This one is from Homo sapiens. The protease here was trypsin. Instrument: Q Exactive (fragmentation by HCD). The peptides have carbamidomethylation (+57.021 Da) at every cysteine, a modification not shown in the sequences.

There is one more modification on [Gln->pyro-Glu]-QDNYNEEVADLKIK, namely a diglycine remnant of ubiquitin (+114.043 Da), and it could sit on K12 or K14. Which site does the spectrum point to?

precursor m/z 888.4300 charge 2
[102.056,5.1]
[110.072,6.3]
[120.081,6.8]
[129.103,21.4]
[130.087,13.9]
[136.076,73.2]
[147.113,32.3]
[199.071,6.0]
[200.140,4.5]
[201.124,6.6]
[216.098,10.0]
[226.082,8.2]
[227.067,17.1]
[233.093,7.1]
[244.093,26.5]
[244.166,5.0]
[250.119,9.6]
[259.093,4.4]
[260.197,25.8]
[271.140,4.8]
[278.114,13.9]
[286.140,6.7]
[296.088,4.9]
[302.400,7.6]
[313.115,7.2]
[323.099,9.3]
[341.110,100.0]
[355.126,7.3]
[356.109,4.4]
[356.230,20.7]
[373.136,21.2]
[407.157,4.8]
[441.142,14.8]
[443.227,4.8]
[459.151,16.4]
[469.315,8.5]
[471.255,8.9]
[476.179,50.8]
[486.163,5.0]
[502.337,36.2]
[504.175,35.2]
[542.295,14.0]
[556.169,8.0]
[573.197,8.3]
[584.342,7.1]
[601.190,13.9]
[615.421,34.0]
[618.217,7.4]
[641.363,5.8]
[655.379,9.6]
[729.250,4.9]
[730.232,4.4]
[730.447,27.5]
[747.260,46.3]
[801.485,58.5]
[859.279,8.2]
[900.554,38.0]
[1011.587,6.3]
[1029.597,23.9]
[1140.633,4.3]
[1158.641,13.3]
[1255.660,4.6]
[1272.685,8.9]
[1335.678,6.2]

The residue carrying it is K12: [Gln->pyro-Glu]-QDNYNEEVADLK[GG]IK. With the modification on K12 there is a fit to y1 at 147.113 and y2 at 260.197; with it on K14 there is not.

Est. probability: 0.99
Peak annotations: 341.11 -> b3; 136.08 -> imm(Y); 801.49 -> y6; 476.18 -> a4; 747.26 -> b6; 900.55 -> y7; 502.34 -> y3; 504.18 -> b4; 615.42 -> y4; 147.11 -> y1; 730.45 -> y5; 244.09 -> int(NE); 260.20 -> y2; 1029.60 -> y8; 129.10 -> y1-H2O; 373.14 -> int(NEE); 356.23 -> int(LK[GG]); 227.07 -> b2; 542.30 -> int(ADLK[GG]); 130.09 -> y1-NH3; 278.11 -> int(NY); 601.19 -> b5-NH3; 1158.64 -> y9; 216.10 -> int(NE-CO); 250.12 -> int(NY-CO); 323.10 -> b3-H2O; 471.26 -> int(DLK[GG]); 1272.69 -> y10; 469.32 -> int(LK[GG]I); 859.28 -> b7-NH3; 226.08 -> int(NE-H2O); 618.22 -> b5; 355.13 -> int(NEE-H2O); 313.12 -> a3; 584.34 -> int(DLK[GG]I); 286.14 -> int(VAD); 1011.59 -> y8-H2O; 199.07 -> a2; 102.06 -> imm(E); 486.16 -> b4-H2O; 729.25 -> b6-H2O; 407.16 -> int(YNE); 1255.66 -> y10-NH3; 259.09 -> int(EE); 730.23 -> b6-NH3; 1140.63 -> y9-H2O